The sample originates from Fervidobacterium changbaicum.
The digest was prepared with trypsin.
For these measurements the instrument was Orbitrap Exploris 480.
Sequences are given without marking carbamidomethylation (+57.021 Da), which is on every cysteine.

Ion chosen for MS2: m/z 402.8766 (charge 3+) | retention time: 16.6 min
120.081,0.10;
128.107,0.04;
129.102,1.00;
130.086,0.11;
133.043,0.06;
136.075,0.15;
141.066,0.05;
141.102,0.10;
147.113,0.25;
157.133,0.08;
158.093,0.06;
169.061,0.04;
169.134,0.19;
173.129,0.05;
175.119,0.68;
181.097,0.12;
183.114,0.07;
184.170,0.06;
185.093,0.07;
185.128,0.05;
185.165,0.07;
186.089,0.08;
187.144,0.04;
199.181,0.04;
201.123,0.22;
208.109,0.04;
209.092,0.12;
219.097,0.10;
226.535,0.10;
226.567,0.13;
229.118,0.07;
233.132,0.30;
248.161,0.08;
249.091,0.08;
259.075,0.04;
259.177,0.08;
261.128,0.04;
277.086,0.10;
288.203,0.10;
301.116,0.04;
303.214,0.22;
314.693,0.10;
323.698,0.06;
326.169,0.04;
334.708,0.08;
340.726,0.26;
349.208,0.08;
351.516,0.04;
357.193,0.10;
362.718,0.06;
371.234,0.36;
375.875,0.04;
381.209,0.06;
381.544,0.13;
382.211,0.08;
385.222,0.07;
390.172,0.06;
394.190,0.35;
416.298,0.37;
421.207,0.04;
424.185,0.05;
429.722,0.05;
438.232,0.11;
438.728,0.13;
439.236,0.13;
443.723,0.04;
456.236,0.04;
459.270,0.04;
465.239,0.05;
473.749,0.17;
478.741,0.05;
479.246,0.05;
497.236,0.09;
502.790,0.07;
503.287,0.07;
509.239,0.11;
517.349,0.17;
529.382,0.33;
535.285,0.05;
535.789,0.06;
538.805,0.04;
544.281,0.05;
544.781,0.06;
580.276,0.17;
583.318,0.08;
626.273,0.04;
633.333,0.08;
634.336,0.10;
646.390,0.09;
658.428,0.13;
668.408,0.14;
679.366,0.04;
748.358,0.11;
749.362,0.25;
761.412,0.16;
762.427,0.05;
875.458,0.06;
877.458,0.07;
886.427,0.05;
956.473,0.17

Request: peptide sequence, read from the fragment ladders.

The 3+ precursor ion, m/z 402.8766, has neutral mass 1205.608 Da.

Start at 19.018 (water plus a proton) and follow the y series from the C-terminus:
y1 175.119: +156.101 = R
y2 303.214: +128.095 = K
y3 416.298: +113.084 = L/I
y4 517.349: +101.051 = T
y5 646.390: +129.041 = E
y6 761.412: +115.022 = D
y7 875.458: +114.046 = N
Whole peptide (MH+) minus the last y ion: 331.16 = a gap of unknown composition

What the steps support is <331.16>NDETLKR; they leave the rest open. I and L are not distinguished.

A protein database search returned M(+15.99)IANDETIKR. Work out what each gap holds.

The gap of 331.16 is M(+15.99)IA, calculated 331.157.
Whole peptide: calculated 1205.607 Da, measured 1205.608.

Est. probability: 0.99
Annotation:
175.119 → y1
303.214 → y2
416.298 → y3
517.349 → y4
259.177 → y4²⁺
646.390 → y5
323.698 → y5²⁺
761.412 → y6
381.209 → y6²⁺
875.458 → y7
438.232 → y7²⁺
473.749 → y8²⁺
261.128 → b2
158.093 → y1-NH3
314.693 → y5-H2O²⁺
429.722 → y7-NH3²⁺
465.239 → y8-NH3²⁺
382.211 → b4-CH4SO
497.236 → b5-CH4SO
233.132 → a2
381.544 → precursor-CH4SO³⁺
301.116 → AND internal